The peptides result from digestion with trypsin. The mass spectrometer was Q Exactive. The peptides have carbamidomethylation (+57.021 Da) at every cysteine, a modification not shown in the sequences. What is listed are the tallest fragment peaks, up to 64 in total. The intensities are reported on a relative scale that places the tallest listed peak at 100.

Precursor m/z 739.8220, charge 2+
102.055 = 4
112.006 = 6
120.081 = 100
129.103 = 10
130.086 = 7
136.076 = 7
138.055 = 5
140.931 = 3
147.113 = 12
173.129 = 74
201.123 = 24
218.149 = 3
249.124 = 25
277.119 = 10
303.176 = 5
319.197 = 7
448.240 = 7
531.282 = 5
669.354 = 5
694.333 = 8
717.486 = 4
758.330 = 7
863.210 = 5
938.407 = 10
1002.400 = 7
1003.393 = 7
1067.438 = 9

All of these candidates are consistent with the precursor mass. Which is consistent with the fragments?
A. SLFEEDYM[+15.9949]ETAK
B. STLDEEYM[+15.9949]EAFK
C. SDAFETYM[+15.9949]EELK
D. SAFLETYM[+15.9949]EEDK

Selected: A, SLFEEDYM[+15.9949]ETAK.

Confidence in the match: 0.99
Peak annotations:
147.11	y1+
218.15	y2+
319.20	y3+
448.24	y4+
758.33	y6+
1002.40	y8+
201.12	b2+
129.10	y1-H2O+
130.09	y1-NH3+
938.41	y8-CH4SO+
173.13	a2+
249.12	internal FE-CO
277.12	internal FE
102.06	imm E
120.08	imm F
136.08	imm Y